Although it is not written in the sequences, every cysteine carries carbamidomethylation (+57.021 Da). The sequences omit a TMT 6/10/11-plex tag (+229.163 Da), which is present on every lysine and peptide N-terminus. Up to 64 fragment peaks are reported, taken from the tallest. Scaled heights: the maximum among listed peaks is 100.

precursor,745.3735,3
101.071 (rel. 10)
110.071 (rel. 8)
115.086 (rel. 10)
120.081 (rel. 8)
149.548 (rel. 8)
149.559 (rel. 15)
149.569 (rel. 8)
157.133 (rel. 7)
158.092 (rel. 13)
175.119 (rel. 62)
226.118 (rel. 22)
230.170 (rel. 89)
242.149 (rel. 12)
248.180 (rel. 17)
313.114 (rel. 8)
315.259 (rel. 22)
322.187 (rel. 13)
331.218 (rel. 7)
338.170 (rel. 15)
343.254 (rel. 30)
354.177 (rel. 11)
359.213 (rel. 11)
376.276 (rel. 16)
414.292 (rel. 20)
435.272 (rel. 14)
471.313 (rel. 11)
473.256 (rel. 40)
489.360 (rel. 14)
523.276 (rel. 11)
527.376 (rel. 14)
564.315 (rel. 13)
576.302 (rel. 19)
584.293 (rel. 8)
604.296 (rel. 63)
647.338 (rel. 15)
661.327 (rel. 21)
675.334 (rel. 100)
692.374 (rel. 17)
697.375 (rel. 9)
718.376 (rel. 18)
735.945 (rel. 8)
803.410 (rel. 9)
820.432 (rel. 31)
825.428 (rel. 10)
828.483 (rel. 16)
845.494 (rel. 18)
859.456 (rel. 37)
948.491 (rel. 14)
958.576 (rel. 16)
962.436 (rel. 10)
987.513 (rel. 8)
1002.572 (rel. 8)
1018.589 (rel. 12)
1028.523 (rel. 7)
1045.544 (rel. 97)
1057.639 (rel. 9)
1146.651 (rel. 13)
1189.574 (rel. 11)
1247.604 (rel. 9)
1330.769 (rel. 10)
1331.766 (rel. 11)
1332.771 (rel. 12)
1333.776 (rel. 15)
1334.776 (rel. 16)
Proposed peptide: ENMAALQSDPQQQELFR
P(correct): 0.99
Competing matches: none in contention
Formula: C92[13C]4H153N26[15N]O32S
Theoretical neutral mass: 2233.1000 Da
Mass error: -0.6 ppm
Matched intensity: 62%
Bonds covered: 14 of 16
Species: Sus scrofa
Order not shown by the fragments: A5-L6, S8-D9
Fragment ions: 101.07 (immonium Q), 120.08 (immonium F), 158.09 (y1-NH3), 175.12 (y1), 226.12 (internal PQ), 230.17 (tag ion), 242.15 (internal LQ), 322.19 (y2), 331.22 (a1), 354.18 (internal PQQ), 359.21 (b1), 435.27 (y3), 473.26 (b2), 523.28 (y8 2+), 564.32 (y4), 576.30 (a3), 604.30 (b3), 647.34 (a4), 675.33 (b4), 692.37 (y5), 803.41 (y6-NH3), 820.43 (y6), 859.46 (b6), 948.49 (y7), 987.51 (b7), 1028.52 (y8-NH3), 1045.54 (y8), 1189.57 (b9), 1247.60 (y10)
Apparently also in the isolation window: LQTSSVLVSGLR (2+), giving 471.31 (b2), 845.49 (b6), 958.58 (b7), 1018.59 (y10), 1146.65 (y11)

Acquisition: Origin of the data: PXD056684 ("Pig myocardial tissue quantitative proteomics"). The sample was prepared from Sus scrofa domesticus. Digestion was done with trypsin. The instrument was Orbitrap Fusion, and the fragmentation method was HCD.